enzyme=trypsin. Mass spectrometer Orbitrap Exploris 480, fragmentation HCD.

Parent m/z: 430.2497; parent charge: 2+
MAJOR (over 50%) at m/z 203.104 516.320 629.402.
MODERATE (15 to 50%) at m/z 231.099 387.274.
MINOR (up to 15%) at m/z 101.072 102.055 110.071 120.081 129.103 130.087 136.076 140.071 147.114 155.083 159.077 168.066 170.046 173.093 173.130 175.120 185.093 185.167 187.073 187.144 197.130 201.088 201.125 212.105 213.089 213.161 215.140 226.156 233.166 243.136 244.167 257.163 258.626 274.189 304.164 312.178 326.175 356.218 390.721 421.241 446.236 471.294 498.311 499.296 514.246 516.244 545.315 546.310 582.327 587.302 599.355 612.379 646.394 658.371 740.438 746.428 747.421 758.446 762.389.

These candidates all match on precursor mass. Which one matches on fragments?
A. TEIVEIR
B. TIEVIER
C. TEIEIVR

Best fit: C

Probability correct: 0.99
Peak identities:
mz,ion
102.055,E immonium
175.120,y1
185.167,internal-IV-CO
203.104,a2
213.089,b2-H2O
213.161,internal-IV
215.140,internal-EI-CO
231.099,b2
243.136,internal-EI
257.163,y2-NH3
274.189,y2
326.175,b3-H2O
356.218,internal-IEI
387.274,y3
421.241,p-H2O++
498.311,y4-H2O
516.320,y4
612.379,y5-NH3
629.402,y5
740.438,y6-H2O
758.446,y6